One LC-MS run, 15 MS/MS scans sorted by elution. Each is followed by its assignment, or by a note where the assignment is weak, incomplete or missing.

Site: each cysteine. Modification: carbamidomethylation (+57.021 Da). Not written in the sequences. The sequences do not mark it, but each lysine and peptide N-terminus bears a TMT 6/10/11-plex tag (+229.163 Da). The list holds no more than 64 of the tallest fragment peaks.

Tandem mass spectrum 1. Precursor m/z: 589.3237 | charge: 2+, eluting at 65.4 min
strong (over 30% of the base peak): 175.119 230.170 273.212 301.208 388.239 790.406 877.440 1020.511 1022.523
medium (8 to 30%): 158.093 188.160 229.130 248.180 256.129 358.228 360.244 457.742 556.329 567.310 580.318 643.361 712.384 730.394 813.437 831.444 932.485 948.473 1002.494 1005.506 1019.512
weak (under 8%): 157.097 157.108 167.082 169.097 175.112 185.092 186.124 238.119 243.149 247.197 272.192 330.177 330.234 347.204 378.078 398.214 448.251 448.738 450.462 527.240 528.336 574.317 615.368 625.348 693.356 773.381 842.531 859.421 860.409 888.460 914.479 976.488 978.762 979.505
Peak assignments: whole tag at 230.17, y1 at 175.12, y8 at 790.41, b1 at 301.21, b2 at 388.24, y9 at 877.44, a1 at 273.21, b5 at 643.36, b4 at 556.33, a2 at 360.24, b6-H2O at 712.38, b6 at 730.39, p-H2O^2+ at 580.32, y2-NH3 at 229.13, y1-NH3 at 158.09, b8 at 932.49, int SPA at 256.13, b7-H2O at 813.44, b7 at 831.44, b8-H2O at 914.48, y9-NH3 at 860.41, a4 at 528.34, b5-H2O at 625.35, y3-NH3 at 330.18, y3 at 347.20, int PA at 169.10, int SP at 185.09, int SP-H2O at 167.08, y4 at 448.25, int SP-CO at 157.10, a5 at 615.37, y7 at 693.36, int SPA-H2O at 238.12, y8-NH3 at 773.38, y1-H2O at 157.11, y9-H2O at 859.42
ID: ASPASSTTAR (0.99)

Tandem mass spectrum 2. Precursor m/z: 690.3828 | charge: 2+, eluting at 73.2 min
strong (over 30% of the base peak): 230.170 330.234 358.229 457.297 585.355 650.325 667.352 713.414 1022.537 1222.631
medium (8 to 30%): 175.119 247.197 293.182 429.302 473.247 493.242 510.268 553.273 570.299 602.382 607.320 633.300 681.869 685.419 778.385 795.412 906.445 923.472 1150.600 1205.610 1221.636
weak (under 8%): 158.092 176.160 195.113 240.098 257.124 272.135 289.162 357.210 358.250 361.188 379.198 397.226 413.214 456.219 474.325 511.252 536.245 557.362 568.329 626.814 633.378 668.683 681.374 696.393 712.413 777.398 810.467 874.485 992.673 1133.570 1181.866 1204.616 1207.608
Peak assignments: y6 at 667.35, b1 at 358.23, b4 at 713.41, b3 at 585.36, whole tag at 230.17, b2 at 457.30, y9 at 1022.54, y6-NH3 at 650.33, a1 at 330.23, y1 at 175.12, y8 at 923.47, a4 at 685.42, y5 at 570.30, p-NH3^2+ at 681.87, y4 at 473.25, y5-NH3 at 553.27, y8-NH3 at 906.45, a2 at 429.30, y7-NH3 at 778.39, y7 at 795.41, int PPPSN at 493.24, y4-NH3 at 456.22, y2 at 289.16, y7-H2O at 777.40, a3 at 557.36, int QQ at 257.12, b5 at 810.47, p-H2O^2+ at 681.37, b4-NH3 at 696.39, b3-NH3 at 568.33, int PPPS at 379.20, int PP at 195.11, y1-NH3 at 158.09, y2-NH3 at 272.14
ID: QVQQPPPSNR (0.99)

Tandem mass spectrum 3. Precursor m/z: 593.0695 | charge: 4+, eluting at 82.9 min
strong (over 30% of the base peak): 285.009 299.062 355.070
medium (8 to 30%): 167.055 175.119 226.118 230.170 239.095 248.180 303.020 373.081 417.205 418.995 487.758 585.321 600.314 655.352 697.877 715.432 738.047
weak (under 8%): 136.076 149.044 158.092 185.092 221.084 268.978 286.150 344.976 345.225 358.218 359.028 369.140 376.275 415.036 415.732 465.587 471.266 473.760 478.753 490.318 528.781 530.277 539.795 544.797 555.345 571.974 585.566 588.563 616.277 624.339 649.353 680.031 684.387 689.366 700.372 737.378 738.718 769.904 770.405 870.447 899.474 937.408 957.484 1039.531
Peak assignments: y6 at 655.35, b9^2+ at 600.31, y1 at 175.12, whole tag at 230.17, b7^2+ at 487.76, y11^2+ at 585.32, y13^2+ at 697.88, b13-H2O^2+ at 770.41, y4 at 471.27, y12^2+ at 649.35, b4-NH3 at 684.39, b3-NH3 at 555.35, y1-NH3 at 158.09, y2-NH3 at 286.15, b14^3+ at 571.97, b18^3+ at 689.37, y15^2+ at 769.90, b5^2+ at 415.73, b7-NH3 at 957.48, b11^2+ at 700.37, y13^3+ at 465.59, b6-NH3 at 870.45, p-NH3^4+ at 588.56, y10^2+ at 528.78, y10-NH3 at 1039.53, b7-H2O^2+ at 478.75
ID: VSREEGSPQLSSARPSPAQR via the M+1 peak (0.99)

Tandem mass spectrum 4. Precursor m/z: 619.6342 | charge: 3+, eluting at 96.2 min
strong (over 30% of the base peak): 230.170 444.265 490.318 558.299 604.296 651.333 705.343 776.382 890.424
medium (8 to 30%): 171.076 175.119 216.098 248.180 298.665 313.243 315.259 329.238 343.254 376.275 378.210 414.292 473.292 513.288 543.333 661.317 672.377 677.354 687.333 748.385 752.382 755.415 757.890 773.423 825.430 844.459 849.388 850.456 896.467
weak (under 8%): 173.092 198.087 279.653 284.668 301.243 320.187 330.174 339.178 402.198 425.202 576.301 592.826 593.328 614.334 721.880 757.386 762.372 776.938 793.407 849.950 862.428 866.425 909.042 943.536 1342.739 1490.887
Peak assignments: whole tag at 230.17, b2 at 444.27, b4 at 705.34, b5 at 776.38, y3 at 651.33, b3 at 604.30, b6 at 890.42, y1 at 376.28, b4-H2O at 687.33, y4 at 752.38, b1 at 329.24, a4 at 677.35, y2-H2O at 473.29, a5 at 748.39, a3 at 576.30, a1 at 301.24, a6 at 862.43, y5 at 866.43, y5-NH3^2+ at 425.20
ID: VDCTANTNTCN[Deamidated]K (0.85)

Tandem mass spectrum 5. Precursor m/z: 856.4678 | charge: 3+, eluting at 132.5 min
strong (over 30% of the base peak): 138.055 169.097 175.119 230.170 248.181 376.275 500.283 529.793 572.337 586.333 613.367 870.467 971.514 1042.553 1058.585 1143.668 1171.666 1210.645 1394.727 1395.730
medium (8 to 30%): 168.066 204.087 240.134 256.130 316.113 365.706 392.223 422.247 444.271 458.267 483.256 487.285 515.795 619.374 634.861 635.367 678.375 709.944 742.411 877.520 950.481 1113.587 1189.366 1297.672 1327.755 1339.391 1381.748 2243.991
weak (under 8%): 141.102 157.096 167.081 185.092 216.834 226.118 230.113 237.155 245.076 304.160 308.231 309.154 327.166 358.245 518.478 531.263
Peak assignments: a9 at 1143.67, b8^2+ at 529.79, whole tag at 230.17, y11 at 1210.65, b9 at 1171.67, b9^2+ at 586.33, y13 M+1 at 1395.73, y13 at 1394.73, y8 at 971.51, y4 at 500.28, b8 at 1058.59, y1 at 175.12, y5 at 613.37, y9 at 1042.55, int PA at 169.10, y7 at 870.47, b11^2+ at 678.38, int PAA at 240.13, y10 at 1113.59, b10^2+ M+1 at 635.37, y4-NH3 at 483.26, y6 at 742.41, y12 at 1297.67, b5^2+ at 422.25, b10^2+ at 634.86, int SPA at 256.13, b4^2+ at 365.71, int PS-CO at 157.10, int SPAA at 327.17, int TQ at 230.11, int PA-CO at 141.10, b2^2+ at 237.16, int PS-H2O at 167.08, y2 at 304.16, int PS at 185.09
ID: SRQELASGLPSPAATQELPVER via the M+2 peak (0.99)

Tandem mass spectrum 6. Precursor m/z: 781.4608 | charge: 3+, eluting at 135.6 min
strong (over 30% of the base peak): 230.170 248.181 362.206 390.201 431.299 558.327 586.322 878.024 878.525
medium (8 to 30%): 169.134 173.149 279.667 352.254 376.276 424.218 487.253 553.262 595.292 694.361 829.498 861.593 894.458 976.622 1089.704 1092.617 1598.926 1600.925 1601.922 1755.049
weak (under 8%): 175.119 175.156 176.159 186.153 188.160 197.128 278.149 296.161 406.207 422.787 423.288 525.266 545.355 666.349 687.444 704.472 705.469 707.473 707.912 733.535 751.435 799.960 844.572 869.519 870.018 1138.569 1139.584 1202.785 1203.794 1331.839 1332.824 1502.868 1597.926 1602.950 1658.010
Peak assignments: whole tag at 230.17, b3 at 586.32, b1 at 390.20, y11^2+ M+1 at 878.53, a1 at 362.21, y11^2+ at 878.02, y3^2+ at 431.30, a3 at 558.33, y1 at 376.28, int PPTQE at 553.26, b2 at 487.25, y3 at 861.59, y4 at 976.62, y5 at 1089.70, int PV-CO at 169.13, int PPTQ at 424.22, y11 at 1755.05, y10^2+ at 829.50, y11-NH3^2+ M+1 at 870.02, y5^2+ at 545.36, y2 at 733.54, int PPT-H2O at 278.15, y3-NH3 at 844.57, int PPT at 296.16, int PV at 197.13, y7 at 1331.84, int PPTQEL at 666.35, y6 M+1 at 1203.79, y11-NH3^2+ at 869.52, b8 at 1138.57, y3-NH3^2+ M+1 at 423.29, y6 at 1202.79, y3-NH3^2+ at 422.79
ID: CPVPPTQELLDQKK via the M+2 peak (0.99)

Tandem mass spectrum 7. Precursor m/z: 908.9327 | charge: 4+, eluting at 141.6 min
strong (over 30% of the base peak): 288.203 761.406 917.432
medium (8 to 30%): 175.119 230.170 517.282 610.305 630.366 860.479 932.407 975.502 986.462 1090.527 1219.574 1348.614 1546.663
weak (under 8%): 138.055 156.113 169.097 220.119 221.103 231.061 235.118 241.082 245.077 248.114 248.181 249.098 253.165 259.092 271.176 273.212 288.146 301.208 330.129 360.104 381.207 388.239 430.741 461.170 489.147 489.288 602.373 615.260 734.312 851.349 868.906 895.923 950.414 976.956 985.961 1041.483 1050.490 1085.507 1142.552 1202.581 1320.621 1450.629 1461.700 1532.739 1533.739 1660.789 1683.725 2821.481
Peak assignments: y2 at 288.20, b5 at 761.41, y15^2+ at 917.43, b4 at 630.37, y9^2+ at 610.31, y7-H2O at 932.41, b3 at 517.28, y1 at 175.12, b10 at 1348.61, b6 at 860.48, b8 at 1090.53, b7 at 975.50, b9 at 1219.57, y16^2+ M+1 at 986.46, whole tag at 230.17, b12 M+1 at 1533.74, y16^2+ at 985.96, b12 at 1532.74, int DDE at 360.10, b13 at 1660.79, b11 at 1461.70, int HP at 235.12, y2-NH3 at 271.18, int PATTED at 615.26, int DE at 245.08, int VDD at 330.13, b1 at 301.21, y18^2+ at 1085.51, a3 at 489.29, y7 at 950.41, b2 at 388.24, int PA at 169.10, a4 at 602.37, y14^2+ at 868.91, int DD at 231.06, int DDEE at 489.15, y17-NH3^2+ at 1041.48, int EE at 259.09, y6 at 851.35, a10 at 1320.62, a1 at 273.21, y16-H2O^2+ at 976.96, int MVDD at 461.17, y9-NH3 at 1202.58, int EE-H2O at 241.08
ID: ASEIMVDDEELAQHPATTEDIRVCCQDIR via the M+2 peak (0.99)

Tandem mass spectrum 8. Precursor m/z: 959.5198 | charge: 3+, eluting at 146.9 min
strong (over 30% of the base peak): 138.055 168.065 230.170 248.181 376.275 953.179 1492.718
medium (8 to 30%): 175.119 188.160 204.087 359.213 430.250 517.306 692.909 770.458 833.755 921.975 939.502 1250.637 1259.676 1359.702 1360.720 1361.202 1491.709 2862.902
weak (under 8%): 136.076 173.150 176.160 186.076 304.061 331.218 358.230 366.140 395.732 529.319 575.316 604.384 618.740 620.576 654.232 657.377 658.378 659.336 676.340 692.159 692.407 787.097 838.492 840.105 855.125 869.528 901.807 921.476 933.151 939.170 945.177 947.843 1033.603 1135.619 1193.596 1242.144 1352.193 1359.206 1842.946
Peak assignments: whole tag at 230.17, y1 at 376.28, p-NH3^3+ at 953.18, y6^2+ at 517.31, y9-NH3 at 1359.70, b1 at 359.21, b2 at 430.25, b14^2+ M+1 at 921.98, b5 at 770.46, b6 at 869.53, b3 at 529.32, y6 at 1033.60, b14^2+ at 921.48, b4 M+1 at 658.38, b4 at 657.38, a1 at 331.22, y3 at 604.38
ID: EAVQLVNTREEVEDLCRLDK via the M+2 peak (0.85)

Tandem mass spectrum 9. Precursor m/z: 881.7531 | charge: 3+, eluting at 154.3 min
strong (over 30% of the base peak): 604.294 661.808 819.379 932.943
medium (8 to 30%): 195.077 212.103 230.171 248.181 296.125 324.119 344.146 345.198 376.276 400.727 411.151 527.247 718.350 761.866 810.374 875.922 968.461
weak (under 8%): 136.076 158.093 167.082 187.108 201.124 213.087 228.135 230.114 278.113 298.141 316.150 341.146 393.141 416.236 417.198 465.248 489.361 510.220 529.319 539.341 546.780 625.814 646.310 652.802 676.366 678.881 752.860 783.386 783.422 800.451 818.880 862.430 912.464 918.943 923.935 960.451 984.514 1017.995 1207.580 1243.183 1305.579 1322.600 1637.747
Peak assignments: b12^2+ at 819.38, b9^2+ at 661.81, b14^2+ at 932.94, b8^2+ at 604.29, whole tag at 230.17, b13^2+ at 875.92, b15^2+ at 968.46, b1 at 345.20, int DDL at 344.15, b5^2+ at 400.73, b11^2+ at 761.87, b12-H2O^2+ at 810.37, b10^2+ at 718.35, Imm-Y at 136.08, b6^2+ at 465.25, b6-NH3 at 912.46, b11-H2O^2+ at 752.86, int LN at 228.14, b14-H2O^2+ at 923.94, b9 at 1322.60, b2 at 416.24, int LS at 201.12, b12 at 1637.75, b3 at 529.32, b5 at 800.45, b8 at 1207.58, y4-CH4SO at 417.20, b16^2+ at 1018.00, b9-NH3 at 1305.58, y3-H2O at 316.15, b9-H2O^2+ at 652.80, b5-NH3 at 783.42, y2-H2O at 187.11, b7^2+ at 546.78
ID: DALRDEYDDLSDLNAVQM[Oxidation]ESV (0.90)

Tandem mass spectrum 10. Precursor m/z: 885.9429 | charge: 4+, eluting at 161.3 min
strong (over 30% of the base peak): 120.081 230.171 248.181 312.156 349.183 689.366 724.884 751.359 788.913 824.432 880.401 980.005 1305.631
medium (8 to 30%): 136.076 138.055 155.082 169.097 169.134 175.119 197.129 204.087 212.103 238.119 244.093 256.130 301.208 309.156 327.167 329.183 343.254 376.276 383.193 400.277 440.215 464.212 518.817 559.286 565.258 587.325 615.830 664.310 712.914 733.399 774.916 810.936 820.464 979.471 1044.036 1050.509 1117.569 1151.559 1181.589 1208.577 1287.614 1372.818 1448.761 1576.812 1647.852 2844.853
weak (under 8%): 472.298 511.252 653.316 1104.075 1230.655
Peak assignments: b12^2+ at 788.91, b13^2+ at 824.43, y13 at 1305.63, whole tag at 230.17, Imm-F at 120.08, y3 at 349.18, b11^2+ at 724.88, b10^2+ at 689.37, int PVD at 312.16, y8 at 880.40, y7 at 751.36, b16^2+ at 980.01, int PV-CO at 169.13, y9 at 979.47, int PVDQ at 440.22, int PV at 197.13, y1 at 175.12, b9^2+ at 615.83, b17^2+ at 1044.04, y10 at 1050.51, int PGTA at 327.17, y5 at 565.26, b8^2+ at 559.29, int PGT at 256.13, int PGT-H2O at 238.12, int PG at 155.08, y12 at 1208.58, int GTAV at 329.18, b8 at 1117.57, b13 at 1647.85, b11 at 1448.76, y13-H2O at 1287.61, b3 at 587.33, int DQ at 244.09, b12 at 1576.81, y4 at 464.21, b1 at 343.25, int AP at 169.10, y11 at 1151.56, int APVD at 383.19, b2 at 472.30, b9 at 1230.66, y13^2+ at 653.32
ID: LEDRTSGELFAQAPVDQFPGTAVESVTDSSR via the M+2 peak (0.99)

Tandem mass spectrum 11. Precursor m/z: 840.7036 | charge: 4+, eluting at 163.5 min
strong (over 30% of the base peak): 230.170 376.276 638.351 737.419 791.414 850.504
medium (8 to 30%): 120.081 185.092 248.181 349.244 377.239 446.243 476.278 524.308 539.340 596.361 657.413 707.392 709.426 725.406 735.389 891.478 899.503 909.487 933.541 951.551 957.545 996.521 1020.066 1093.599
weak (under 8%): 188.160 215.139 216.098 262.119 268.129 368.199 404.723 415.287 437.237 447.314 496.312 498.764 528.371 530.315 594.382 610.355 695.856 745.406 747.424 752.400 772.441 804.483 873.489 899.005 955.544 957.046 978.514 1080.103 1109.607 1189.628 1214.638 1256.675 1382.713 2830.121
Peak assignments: b3 at 638.35, b4 at 737.42, whole tag at 230.17, b5 at 850.50, y1 at 376.28, y7-CH4SO at 996.52, y2 at 539.34, b1 at 377.24, y3 at 596.36, b2 at 524.31, a4 at 709.43, Imm-F at 120.08, y4-H2O at 707.39, b6 at 951.55, y4 at 725.41, b14^2+ at 1020.07, b15^2+ at 1093.60, b12^2+ M+1 at 899.50, b6-H2O at 933.54, int GKIE at 657.41, a1 at 349.24, y6-CH4SO at 909.49, int FN at 262.12, b12^2+ at 899.01, y8-CH4SO at 1109.61, int GKI at 528.37, y9-CH4SO at 1256.68, int TN at 216.10, a2 at 496.31, b10 at 1382.71, int DGK at 530.32, a3 at 610.36, int GK at 415.29, b13^2+ at 955.54, int LT at 215.14
ID: FFNVLTTNTDGKIEFISTM[Oxidation]EGYK via the M+1 peak (0.99)

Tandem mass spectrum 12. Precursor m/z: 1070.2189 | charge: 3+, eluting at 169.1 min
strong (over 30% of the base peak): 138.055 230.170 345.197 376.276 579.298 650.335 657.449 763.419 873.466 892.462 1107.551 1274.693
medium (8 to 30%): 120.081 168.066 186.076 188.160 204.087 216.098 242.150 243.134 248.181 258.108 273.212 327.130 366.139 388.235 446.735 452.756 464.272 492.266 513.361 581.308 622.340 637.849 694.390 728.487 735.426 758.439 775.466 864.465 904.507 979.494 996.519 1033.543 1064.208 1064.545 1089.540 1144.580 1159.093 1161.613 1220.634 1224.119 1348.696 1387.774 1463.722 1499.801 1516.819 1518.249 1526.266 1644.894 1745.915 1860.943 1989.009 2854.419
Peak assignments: whole tag at 230.17, b4 at 650.34, b5 at 763.42, b6 at 892.46, b1 at 345.20, y1 at 376.28, b3 at 579.30, y12^2+ at 873.47, b8 at 1107.55, y8 at 1274.69, p-NH3^3+ at 1064.55, b9 at 1220.63, y6 at 1033.54, b2 at 492.27, b7 at 979.49, a4 at 622.34, y7 at 1161.61, y9 at 1387.77, y12 at 1745.92, y4 at 775.47, y9^2+ at 694.39, y7-NH3 at 1144.58, b11 at 1463.72, b10 at 1348.70, a2 at 464.27, y10 at 1516.82, y4^2+ at 388.24, y5 at 904.51, int SQ at 216.10, b8-H2O at 1089.54, y13 at 1860.94, int LE at 243.13, Imm-F at 120.08, a5 at 735.43, y5^2+ at 452.76, int QL at 242.15, y17^2+ at 1159.09, y14 at 1989.01, y10-NH3 at 1499.80, int QE at 258.11, y12-H2O^2+ at 864.47, y8^2+ at 637.85, p-H2O^3+ at 1064.21, y4-NH3 at 758.44, y7^2+ at 581.31
ID: DFSALESQLQDTQELLQEENRQ[Deamidated]K (0.90); else DFSALESQLQDTQELLQEEN[Deamidated]RQK (0.05)
Localization is not certain.

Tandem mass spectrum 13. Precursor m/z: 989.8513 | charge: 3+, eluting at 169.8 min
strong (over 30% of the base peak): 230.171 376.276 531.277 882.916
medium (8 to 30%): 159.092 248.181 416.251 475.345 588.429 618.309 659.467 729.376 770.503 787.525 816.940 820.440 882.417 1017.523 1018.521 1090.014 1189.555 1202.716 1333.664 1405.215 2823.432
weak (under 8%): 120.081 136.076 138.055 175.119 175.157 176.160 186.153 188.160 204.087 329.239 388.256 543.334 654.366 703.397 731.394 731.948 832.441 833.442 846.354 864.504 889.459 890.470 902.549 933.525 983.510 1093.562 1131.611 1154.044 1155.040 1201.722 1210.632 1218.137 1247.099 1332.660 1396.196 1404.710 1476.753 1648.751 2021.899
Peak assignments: whole tag at 230.17, y1 at 376.28, b13^2+ M+1 at 882.92, b2 at 531.28, y2 at 475.35, y3 at 588.43, b13^2+ at 882.42, y5 at 787.53, b7 M+1 at 1018.52, Imm-W at 159.09, y5-NH3 at 770.50, b3 at 618.31, y4 at 659.47, b10 M+1 at 1333.66, y11^2+ at 816.94, b7 at 1017.52, y8 M+1 at 1202.72, b1 at 416.25, a1 at 388.26, y6 at 902.55, b4 at 731.39, b10 at 1332.66, y8 at 1201.72, b6 M+1 at 890.47, a4 at 703.40, b6 at 889.46, b5 M+1 at 833.44, b5 at 832.44
ID: WDSLTGQLSDRCDWIDQAIVK via the M+3 peak (0.95)

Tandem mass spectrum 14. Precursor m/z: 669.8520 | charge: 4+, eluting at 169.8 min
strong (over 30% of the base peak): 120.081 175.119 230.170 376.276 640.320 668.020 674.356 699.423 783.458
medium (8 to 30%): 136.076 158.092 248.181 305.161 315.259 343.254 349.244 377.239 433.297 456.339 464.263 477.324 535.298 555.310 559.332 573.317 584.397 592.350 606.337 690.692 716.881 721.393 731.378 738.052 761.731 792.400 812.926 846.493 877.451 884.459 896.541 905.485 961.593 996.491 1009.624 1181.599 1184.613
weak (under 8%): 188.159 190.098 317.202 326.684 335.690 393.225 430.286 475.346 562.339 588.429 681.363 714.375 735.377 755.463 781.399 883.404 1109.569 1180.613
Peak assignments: whole tag at 230.17, Imm-F at 120.08, b4 at 674.36, y1 at 175.12, y18^3+ at 668.02, y6 at 606.34, y8 at 792.40, y5 at 535.30, b5 at 731.38, y1-NH3 at 158.09, y4 at 464.26, b13-NH3^2+ at 877.45, b3 at 559.33, y2-NH3 at 305.16, y13^2+ at 716.88, y9 at 905.49, b19^3+ at 761.73, b18^3+ at 738.05, b16^3+ at 690.69, b12-NH3^2+ at 812.93, b2 at 430.29, b1 at 317.20, y14^2+ at 781.40, b17^3+ at 714.38, y7 at 735.38, y3 at 393.23
ID: SLEDGLNRELREELGEAAAAFR via the M+1 peak (0.55); else SLEDGLN[Deamidated]RELREELGEAAAAFR (0.45)
The extra dalton could be deamidation or an isotope peak.

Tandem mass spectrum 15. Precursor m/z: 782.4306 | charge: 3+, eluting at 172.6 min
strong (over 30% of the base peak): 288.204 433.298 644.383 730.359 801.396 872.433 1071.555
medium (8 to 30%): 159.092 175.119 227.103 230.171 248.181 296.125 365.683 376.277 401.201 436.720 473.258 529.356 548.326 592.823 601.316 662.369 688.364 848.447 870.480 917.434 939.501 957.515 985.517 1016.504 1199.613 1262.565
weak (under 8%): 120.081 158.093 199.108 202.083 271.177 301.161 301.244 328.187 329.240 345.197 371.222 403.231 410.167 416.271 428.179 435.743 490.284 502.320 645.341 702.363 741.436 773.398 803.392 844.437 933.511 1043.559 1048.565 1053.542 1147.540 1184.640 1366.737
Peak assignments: b4 at 644.38, y2 at 433.30, b8 at 1071.56, whole tag at 230.17, y3 at 548.33, y4 at 662.37, y5 at 848.45, y1 at 376.28, b6 at 870.48, Imm-W at 159.09, b7-H2O at 939.50, int PE at 227.10, b3 at 529.36, b7 at 957.52, b1 at 329.24, y7 at 1048.57, b2 at 416.27, b9 at 1184.64, y4-NH3 at 645.34, int PE-CO at 199.11, b8-H2O at 1053.54, int PESN at 428.18, b11-H2O at 1366.74, int SN at 202.08, a8 at 1043.56, b5 at 741.44, a1 at 301.24
ID: VSIDPESNIISIWNN[Deamidated]GK (0.99)

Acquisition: Sample source (organism): Homo sapiens. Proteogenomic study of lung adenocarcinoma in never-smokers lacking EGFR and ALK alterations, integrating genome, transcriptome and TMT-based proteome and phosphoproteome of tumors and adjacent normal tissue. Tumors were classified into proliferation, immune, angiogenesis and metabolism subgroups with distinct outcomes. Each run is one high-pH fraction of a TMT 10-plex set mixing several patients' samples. Recorded for this sample: material: lung tissue; clinical group: never-smoker lung adenocarcinoma without EGFR or ALK alteration; extract: tryptic peptides, high-pH reversed-phase fraction, global proteome; fraction: 1. The protease here was trypsin. Note that the data were acquired on Q Exactive with HCD fragmentation.